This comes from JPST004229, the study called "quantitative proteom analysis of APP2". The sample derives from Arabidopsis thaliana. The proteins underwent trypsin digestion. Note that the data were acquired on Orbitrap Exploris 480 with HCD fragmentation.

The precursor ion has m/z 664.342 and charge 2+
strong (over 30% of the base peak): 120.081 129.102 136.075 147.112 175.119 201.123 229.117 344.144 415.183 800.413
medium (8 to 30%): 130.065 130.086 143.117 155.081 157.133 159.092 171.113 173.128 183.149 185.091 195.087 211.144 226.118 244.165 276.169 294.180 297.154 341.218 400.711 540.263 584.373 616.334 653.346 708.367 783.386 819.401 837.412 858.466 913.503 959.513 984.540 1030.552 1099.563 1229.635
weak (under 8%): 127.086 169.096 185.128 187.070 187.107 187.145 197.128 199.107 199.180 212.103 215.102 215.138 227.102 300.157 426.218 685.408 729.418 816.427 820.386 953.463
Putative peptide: DLDAIFINHNR
Chance of being right: 0.99
Lower-ranked matches: none
Molecular formula: C58H90N18O18; Explained intensity: 44%; Backbone bonds with an ion: 8 of 10; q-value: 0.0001; Neutral mass: 1326.669 Da; Residues whose order the peaks leave open: D1-L2, H9-N10
Interpreted peaks:
y1	175.119
y3	426.218
y4	540.263
y5	653.346
y6	800.413
y6²⁺	400.711
y7	913.503
y8	984.540
y9	1099.563
b2	229.117
b3	344.144
b4	415.183
y6-NH3	783.386
a2	201.123
int AI-CO	157.133
int AI	185.128
int DA	187.070
int LDA	300.157
immonium F	120.081